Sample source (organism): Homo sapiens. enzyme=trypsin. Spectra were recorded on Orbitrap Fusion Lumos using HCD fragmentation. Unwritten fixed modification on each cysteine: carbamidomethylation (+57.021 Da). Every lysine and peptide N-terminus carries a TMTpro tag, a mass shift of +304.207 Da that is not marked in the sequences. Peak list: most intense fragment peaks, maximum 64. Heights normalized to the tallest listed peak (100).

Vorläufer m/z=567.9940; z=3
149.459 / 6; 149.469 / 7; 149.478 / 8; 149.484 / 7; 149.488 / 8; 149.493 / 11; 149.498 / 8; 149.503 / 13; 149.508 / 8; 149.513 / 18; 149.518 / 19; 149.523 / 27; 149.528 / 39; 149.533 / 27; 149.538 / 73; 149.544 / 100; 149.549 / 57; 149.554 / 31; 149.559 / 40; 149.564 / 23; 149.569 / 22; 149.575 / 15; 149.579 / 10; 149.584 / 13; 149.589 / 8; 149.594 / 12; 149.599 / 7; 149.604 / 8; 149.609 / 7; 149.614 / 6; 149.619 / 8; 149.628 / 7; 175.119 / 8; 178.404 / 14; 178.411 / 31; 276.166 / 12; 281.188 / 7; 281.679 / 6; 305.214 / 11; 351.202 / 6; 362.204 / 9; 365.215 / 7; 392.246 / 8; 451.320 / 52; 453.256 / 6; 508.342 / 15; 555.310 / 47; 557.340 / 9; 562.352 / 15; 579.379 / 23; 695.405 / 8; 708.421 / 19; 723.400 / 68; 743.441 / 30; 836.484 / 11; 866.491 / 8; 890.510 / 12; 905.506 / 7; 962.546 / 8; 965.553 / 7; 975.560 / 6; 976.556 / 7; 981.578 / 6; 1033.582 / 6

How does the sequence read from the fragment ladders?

The precursor is at m/z 567.9940, its charge is 3+, and its neutral mass is 1700.960 Da.

The y ladder begins at 19.018 (water plus a proton) and is read from the C-terminus:
y1 451.320: +432.302 = K(+304.21)
y2 579.379: +128.059 = Q
y3 708.421: +129.042 = E
y5 866.491: +158.070 = possibly A + S, or G + T (order not shown)
Final y -> MH+: 835.48 = an unread stretch

Reading the b ions from the N-terminus, with a proton (1.007) as the start:
b1 392.246: +391.239 = S with the terminal +304.21
b2 555.310: +163.064 = Y
b4 723.400: +168.090 = possibly A + P (order not shown)
b5 836.484: +113.084 = L/I

Result: SY<168.090>L<158.070>EQK, incomplete where a mass is shown. I and L are not distinguished.

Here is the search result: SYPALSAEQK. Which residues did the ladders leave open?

168.090 = PA (calculated 168.090)
158.070 = SA (calculated 158.069)
Its calculated mass is 1700.959 Da, and the precursor gives 1700.960.

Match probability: 0.99
Annotated peaks:
451.320 → y1
579.379 → y2
708.421 → y3
866.491 → y5
392.246 → b1
555.310 → b2
723.400 → b4
836.484 → b5
562.352 → y2-NH3
281.679 → y2-NH3^2
962.546 → y6-NH3
1033.582 → y7-NH3
905.506 → b6-H2O
695.405 → a4
305.214 → intact tag